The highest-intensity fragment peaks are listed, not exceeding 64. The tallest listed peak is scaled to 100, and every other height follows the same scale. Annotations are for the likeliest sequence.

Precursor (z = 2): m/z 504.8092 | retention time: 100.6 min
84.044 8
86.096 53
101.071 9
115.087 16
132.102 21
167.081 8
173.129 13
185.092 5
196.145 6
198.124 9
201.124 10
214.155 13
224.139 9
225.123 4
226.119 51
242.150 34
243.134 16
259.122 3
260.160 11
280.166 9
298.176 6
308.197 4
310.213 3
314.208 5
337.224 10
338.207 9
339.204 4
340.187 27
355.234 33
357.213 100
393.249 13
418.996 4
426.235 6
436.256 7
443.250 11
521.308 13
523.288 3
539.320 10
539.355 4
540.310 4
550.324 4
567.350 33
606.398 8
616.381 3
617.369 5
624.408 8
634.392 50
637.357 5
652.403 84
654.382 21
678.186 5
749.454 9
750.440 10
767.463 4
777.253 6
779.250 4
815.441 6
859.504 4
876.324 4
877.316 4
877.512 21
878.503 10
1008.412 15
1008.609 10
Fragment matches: 132.102 [y1 +L], 260.160 [y2 +Q], 357.213 [y3 +P], 654.382 [y6 +PSI], 767.463 [y7 +L], 242.150 [b2 +QL], 355.234 [b3 +L], 539.320 [b5 +PS], 652.403 [b6 +I], 749.454 [b7 +P], 877.512 [b8 +Q], 243.134 [y2-NH3], 339.204 [y3-H2O], 340.187 [y3-NH3], 637.357 [y6-NH3], 750.440 [y7-NH3], 224.139 [b2-H2O], 225.123 [b2-NH3], 337.224 [b3-H2O], 338.207 [b3-NH3], 521.308 [b5-H2O], 634.392 [b6-H2O], 859.504 [b8-H2O], 101.071 [a1], 214.155 [a2], 624.408 [a6], 1008.609 [precursor], 167.081 [int PS-H2O], 173.129 [int SI-CO], 185.092 [int PS], 198.124 [int PQ-CO], 201.124 [int SI], 226.119 [int PQ], 280.166 [int LPS-H2O], 298.176 [int LPS], 426.235 [int SIPQ], 523.288 [int PSIPQ], 84.044 [immonium Q-NH3], 86.096 [immonium L/I]
Proposed sequence: QLLPSIPQL, almost certain
Mods: none
Molecular formula: C47H81N11O13
Bonds covered: 6 of 8
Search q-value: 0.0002
Organism: Homo sapiens
Measured neutral mass: 1007.604 Da
Order not shown by the fragments: Q1-L2, P4-S5

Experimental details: Organism(s): Homo sapiens. Sample conditions: run type: fraction series; strain: SK-N-MC expressing HLA-A*02:01; material: cells; health: Ewing sarcoma; treatment: untreated; extract: HLA class I peptides (bb7.2 immunoprecipitation); fraction: 4. No enzymatic digestion preceded the measurement of these peptides. Spectra were acquired on Orbitrap Fusion.